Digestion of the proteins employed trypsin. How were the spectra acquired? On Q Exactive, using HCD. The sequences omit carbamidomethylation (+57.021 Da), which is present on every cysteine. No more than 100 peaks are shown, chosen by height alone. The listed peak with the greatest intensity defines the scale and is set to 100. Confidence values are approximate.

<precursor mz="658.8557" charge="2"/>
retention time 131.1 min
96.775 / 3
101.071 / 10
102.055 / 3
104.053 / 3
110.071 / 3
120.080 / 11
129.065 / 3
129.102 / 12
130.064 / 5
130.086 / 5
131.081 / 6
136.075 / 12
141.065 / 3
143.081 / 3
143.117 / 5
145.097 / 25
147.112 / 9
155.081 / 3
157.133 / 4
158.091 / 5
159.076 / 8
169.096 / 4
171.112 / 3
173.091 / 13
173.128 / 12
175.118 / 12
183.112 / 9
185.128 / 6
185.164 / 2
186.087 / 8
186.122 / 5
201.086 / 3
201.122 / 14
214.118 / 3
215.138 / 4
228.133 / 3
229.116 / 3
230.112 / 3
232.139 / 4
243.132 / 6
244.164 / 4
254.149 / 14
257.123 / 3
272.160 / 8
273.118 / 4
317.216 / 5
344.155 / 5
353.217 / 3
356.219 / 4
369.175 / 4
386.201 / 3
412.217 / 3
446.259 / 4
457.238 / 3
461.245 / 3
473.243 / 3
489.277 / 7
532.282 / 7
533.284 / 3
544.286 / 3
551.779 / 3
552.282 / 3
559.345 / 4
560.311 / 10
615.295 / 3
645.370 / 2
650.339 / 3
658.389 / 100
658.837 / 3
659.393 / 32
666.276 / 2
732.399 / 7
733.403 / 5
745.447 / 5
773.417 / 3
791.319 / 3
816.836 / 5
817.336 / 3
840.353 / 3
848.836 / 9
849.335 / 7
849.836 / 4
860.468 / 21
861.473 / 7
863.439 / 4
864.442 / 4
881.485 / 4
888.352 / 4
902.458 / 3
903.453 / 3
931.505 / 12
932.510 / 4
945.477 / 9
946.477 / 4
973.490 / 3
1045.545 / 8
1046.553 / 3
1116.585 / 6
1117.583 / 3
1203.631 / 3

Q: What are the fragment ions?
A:
mz,ion
147.112,y1
317.216,y3
446.259,y4
559.345,y5
745.447,y7
860.468,y8
931.505,y9
1045.545,y10
1116.585,y11
201.122,b2
272.160,b3
386.201,b4
457.238,b5
129.102,y1-H2O
130.086,y1-NH3
183.112,b2-H2O
254.149,b3-H2O
369.175,b4-NH3
173.128,a2
244.164,a3
650.339,precursor-NH3^2
257.123,int(ANA)
273.118,int(SAN)
344.155,int(SANA)
102.055,imm. E
861.473,y8 isotope
932.510,y9 isotope
1046.553,y10 isotope
1117.583,y11 isotope

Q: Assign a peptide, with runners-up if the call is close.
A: LSANAN[+0.9840]SVLEAVK [confident]